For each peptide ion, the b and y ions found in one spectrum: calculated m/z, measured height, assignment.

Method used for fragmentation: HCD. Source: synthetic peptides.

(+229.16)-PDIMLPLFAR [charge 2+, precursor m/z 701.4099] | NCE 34
442.250[100%] "b(2)"
799.459[48%] "b(5)"
960.570[48%] "y(8)"
175.119[44%] "y(1)"
686.374[30%] "b(4)"
555.334[16%] "b(3)"
603.361[16%] "y(5)"
1009.595[16%] "b(7)"
847.486[15%] "y(7)"
716.445[8%] "y(6)"
1227.701[8%] "b(9)"
1075.597[6%] "y(9)"
1156.664[6%] "b(8)"
246.156[4%] "y(2)"
393.224[3%] "y(3)"
896.511[2%] "b(6)"
506.309[1%] "y(4)"

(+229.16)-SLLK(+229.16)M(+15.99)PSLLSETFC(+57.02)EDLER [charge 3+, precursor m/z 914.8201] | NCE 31
1285.536[100%] "y(10)"
417.246[99%] "y(3)"
729.462[80%] "b(9)++"
524.335[78%] "b(5)++"
672.920[68%] "b(8)++"
175.119[62%] "y(1)"
1163.607[60%] "b(16)++"
1398.621[54%] "y(11)"
616.378[51%] "b(7)++"
1069.462[50%] "y(8)"
450.818[46%] "b(4)++"
1695.789[40%] "y(14)"
837.499[39%] "b(11)++"
1198.505[34%] "y(9)"
968.414[33%] "y(7)"
1284.671[29%] "b(18)++"
532.273[28%] "y(4)"
772.978[27%] "b(10)++"
821.346[27%] "y(6)"
317.202[21%] "b(1)"
430.286[21%] "b(2)"
543.370[20%] "b(3)"
1511.705[20%] "y(12)"
888.023[18%] "b(12)++"
961.557[15%] "b(13)++"
1157.087[15%] "y(17)++"
1100.545[14%] "y(16)++"
661.315[11%] "y(5)"
900.628[11%] "b(4)"
1106.094[11%] "b(15)++"
848.398[10%] "y(14)++"
1041.573[10%] "b(14)++"
1047.664[10%] "b(5)"
1213.629[10%] "y(18)++"
1220.149[8%] "b(17)++"
304.162[7%] "y(2)"
572.862[5%] "b(6)++"
1598.737[5%] "y(13)"

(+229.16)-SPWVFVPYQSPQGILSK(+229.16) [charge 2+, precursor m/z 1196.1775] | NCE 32
846.471[100%] "b(5)"
1446.815[99%] "y(11)"
945.540[75%] "b(6)"
699.403[58%] "b(4)"
971.609[53%] "y(7)"
317.202[36%] "b(1)"
600.334[32%] "b(3)"
376.276[28%] "y(1)"
1058.641[27%] "y(8)"
576.392[25%] "y(3)"
463.308[23%] "y(2)"
746.497[16%] "y(5)"
1692.952[13%] "y(13)"
1545.884[12%] "y(12)"
1186.699[11%] "y(9)"
1333.714[7%] "b(9)"
689.476[6%] "y(4)"
1349.763[6%] "y(10)"
1420.746[6%] "b(10)"
723.911[3%] "y(11)++"
874.556[3%] "y(6)"
1205.656[3%] "b(8)"
1042.592[2%] "b(7)"

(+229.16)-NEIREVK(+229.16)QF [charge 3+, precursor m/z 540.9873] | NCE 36
574.853[100%] "y(7)++"
473.256[83%] "b(2)"
651.403[30%] "y(3)"
586.340[20%] "b(3)"
879.514[16%] "y(5)"
344.213[14%] "b(1)"
750.471[12%] "y(4)"
371.724[10%] "b(4)++"
639.374[7%] "y(8)++"
436.245[6%] "b(5)++"
166.086[5%] "y(1)"
970.552[4%] "b(6)"
294.145[3%] "y(2)"
485.780[2%] "b(6)++"
518.311[2%] "y(6)++"

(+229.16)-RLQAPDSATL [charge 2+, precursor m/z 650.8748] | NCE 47
455.769[100%] "b(6)++"
910.531[26%] "b(6)"
132.102[20%] "y(1)"
386.271[19%] "b(1)"
233.150[15%] "y(2)"
499.285[13%] "b(7)++"
499.355[11%] "b(2)"
398.256[10%] "b(5)++"
627.414[10%] "b(3)"
698.451[7%] "b(4)"
997.563[6%] "b(7)"

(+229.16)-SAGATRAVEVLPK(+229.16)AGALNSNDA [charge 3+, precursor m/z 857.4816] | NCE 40
536.801[100%] "b(9)++"
642.877[53%] "b(11)++"
586.335[52%] "b(10)++"
387.227[34%] "b(6)++"
1284.747[33%] "b(11)"
317.202[31%] "b(1)"
516.298[27%] "b(4)"
934.062[26%] "b(15)++"
1072.595[26%] "b(9)"
1171.663[25%] "b(10)"
1286.690[24%] "y(11)"
388.239[18%] "b(2)"
870.033[18%] "b(13)++"
969.580[16%] "b(16)++"
445.261[14%] "b(3)"
1083.144[13%] "b(18)++"
205.082[12%] "y(2)"
617.346[12%] "b(5)"
1127.621[9%] "y(21)++"
319.125[8%] "y(3)"
472.280[8%] "b(8)++"
691.404[8%] "b(12)++"
1399.774[8%] "y(12)"
773.447[7%] "b(6)"
905.551[7%] "b(14)++"
1026.123[7%] "b(17)++"
1189.637[7%] "y(10)"
422.746[6%] "b(7)++"

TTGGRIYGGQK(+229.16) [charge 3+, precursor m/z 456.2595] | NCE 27
582.838[100%] "y(9)++"
633.362[20%] "y(10)++"
203.103[10%] "b(2)"
376.276[9%] "y(1)"
554.327[4%] "y(8)++"
618.377[4%] "y(4)"
561.356[2%] "y(3)"
252.671[1%] "y(2)++"

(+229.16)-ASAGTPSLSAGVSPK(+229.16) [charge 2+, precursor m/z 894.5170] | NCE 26
473.328[100%] "y(2)"
617.346[79%] "b(5)"
560.361[56%] "y(3)"
1171.688[34%] "y(10)"
301.207[21%] "b(1)"
459.276[20%] "b(3)"
716.450[20%] "y(5)"
1315.706[19%] "b(13)"
874.520[17%] "y(7)"
1228.673[16%] "b(12)"
516.298[15%] "b(4)"
388.239[14%] "b(2)"
787.488[11%] "y(6)"
914.514[11%] "b(8)"
376.276[10%] "y(1)"
801.430[7%] "b(7)"
1001.547[7%] "b(9)"
1072.584[7%] "b(10)"
1329.758[7%] "y(12)"
586.348[6%] "y(10)++"
1129.605[6%] "b(11)"
1487.827[6%] "y(14)"
659.429[5%] "y(4)"
987.604[3%] "y(8)"
1272.736[3%] "y(11)"
1400.795[3%] "y(13)"
744.417[2%] "y(14)++"
636.872[1%] "y(11)++"

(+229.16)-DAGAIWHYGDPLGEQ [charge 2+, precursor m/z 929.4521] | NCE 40
544.293[100%] "b(4)"
657.377[93%] "b(5)"
843.456[36%] "b(6)"
473.256[23%] "b(3)"
147.076[21%] "y(1)"
345.197[19%] "b(1)"
490.761[17%] "b(7)++"
543.277[14%] "y(5)"
658.304[10%] "y(6)"
416.234[9%] "b(2)"
333.140[4%] "y(3)"
980.515[4%] "b(7)"
572.293[3%] "b(8)++"
600.804[3%] "b(9)++"
276.119[2%] "y(2)"
446.225[2%] "y(4)"

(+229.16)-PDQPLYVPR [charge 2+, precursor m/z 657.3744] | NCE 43
570.308[100%] "b(3)"
442.250[89%] "b(2)"
872.499[51%] "y(7)"
272.172[50%] "y(2)"
780.445[46%] "b(5)"
175.119[40%] "y(1)"
744.440[19%] "y(6)"
943.509[16%] "b(6)"
667.361[15%] "b(4)"
534.303[8%] "y(4)"
371.240[7%] "y(3)"
647.388[4%] "y(5)"
987.526[4%] "y(8)"

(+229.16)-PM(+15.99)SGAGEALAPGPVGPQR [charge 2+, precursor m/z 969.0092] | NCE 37
807.447[100%] "y(8)"
1062.605[39%] "y(11)"
175.119[28%] "y(1)"
878.484[28%] "y(9)"
1376.728[28%] "y(15)"
457.252[22%] "y(4)"
1248.670[22%] "y(13)"
946.450[17%] "b(8)"
991.568[17%] "y(10)"
1130.571[17%] "b(10)"
1463.760[17%] "y(16)"
400.230[11%] "y(3)"
474.258[11%] "b(2)"
653.373[11%] "y(6)"
875.413[11%] "b(7)"
1059.534[11%] "b(9)"
1191.648[11%] "y(12)"
1319.707[11%] "y(14)"
689.349[6%] "b(5)"
710.394[6%] "y(7)"